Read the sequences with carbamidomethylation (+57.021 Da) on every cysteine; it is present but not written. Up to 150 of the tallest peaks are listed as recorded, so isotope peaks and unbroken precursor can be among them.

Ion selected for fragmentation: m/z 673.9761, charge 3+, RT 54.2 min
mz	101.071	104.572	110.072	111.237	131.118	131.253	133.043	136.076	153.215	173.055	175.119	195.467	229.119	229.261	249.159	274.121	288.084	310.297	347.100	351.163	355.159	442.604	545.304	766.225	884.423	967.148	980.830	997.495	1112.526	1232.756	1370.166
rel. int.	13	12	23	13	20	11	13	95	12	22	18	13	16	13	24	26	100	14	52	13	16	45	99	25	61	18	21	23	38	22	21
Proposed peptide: GDDLYLCADLSHDAGIER (high, 90%)
Chemical formula: C84H130N24O32S; Calculated monoisotopic mass: 2018.9004 Da; Precursor mass error: +3.0 ppm; Intensity explained: 64%; Bonds covered: 7 of 17; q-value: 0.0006; Stretches of unproven order: G1-D2, L4-A8, S11-D13, A14-E17
Peak annotations:
- immonium H, 110.072
- immonium C(cam), 133.043
- immonium Y, 136.076
- b_2, 173.055
- y_1, 175.119
- int(DL), 229.119
- int(LC), 274.121
- b_3, 288.084
- int(CAD), 347.100
- y_5, 545.304
- y_8, 884.423
- y_9, 997.495
- y_10, 1112.526

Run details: Sample details: material: cell pellet. Digest: trypsin. Instrument: Q Exactive.